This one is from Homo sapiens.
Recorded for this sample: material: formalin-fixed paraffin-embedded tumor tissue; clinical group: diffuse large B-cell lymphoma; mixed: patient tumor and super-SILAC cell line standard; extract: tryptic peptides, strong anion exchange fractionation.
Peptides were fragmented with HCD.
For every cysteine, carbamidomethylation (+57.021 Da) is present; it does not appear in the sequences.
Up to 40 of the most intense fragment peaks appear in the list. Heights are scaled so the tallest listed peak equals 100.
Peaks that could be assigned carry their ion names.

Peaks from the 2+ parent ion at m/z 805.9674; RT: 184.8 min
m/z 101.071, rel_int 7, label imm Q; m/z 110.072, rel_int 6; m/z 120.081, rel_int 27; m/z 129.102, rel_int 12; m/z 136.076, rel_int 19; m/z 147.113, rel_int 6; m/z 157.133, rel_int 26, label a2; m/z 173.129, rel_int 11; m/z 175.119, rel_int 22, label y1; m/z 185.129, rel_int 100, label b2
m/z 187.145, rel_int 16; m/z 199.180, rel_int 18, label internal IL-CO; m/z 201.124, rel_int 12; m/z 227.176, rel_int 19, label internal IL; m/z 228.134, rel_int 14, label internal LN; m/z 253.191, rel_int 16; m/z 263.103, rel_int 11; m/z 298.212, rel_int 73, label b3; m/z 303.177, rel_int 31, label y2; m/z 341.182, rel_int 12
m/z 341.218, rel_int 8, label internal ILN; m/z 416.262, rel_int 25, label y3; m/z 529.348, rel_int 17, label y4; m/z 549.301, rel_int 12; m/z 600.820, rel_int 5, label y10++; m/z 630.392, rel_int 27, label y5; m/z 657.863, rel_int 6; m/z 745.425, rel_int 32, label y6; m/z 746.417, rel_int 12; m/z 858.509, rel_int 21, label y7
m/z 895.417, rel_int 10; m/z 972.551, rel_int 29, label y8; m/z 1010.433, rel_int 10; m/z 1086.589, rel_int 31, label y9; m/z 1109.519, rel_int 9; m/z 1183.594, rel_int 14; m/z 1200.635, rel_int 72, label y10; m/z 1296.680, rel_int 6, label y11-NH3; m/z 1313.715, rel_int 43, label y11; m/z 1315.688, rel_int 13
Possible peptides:
- IAILNNNLN[Deamidated]TLIQR, probability 99%
PTMs: deamidation on N9
Molecular formula: C70H123N21O22
Precursor error: +3.2 ppm
Intensity explained: 73%
Backbone bonds with an ion: 12 of 13
Source protein: HLA class II histocompatibility antigen, DP alpha 1 chain (HLA-DPA1, P20036)
Protein positions: 94-107
Taxon: Homo sapiens
Precursor neutral mass: 1609.920 Da
Residues whose order the peaks leave open: I1-A2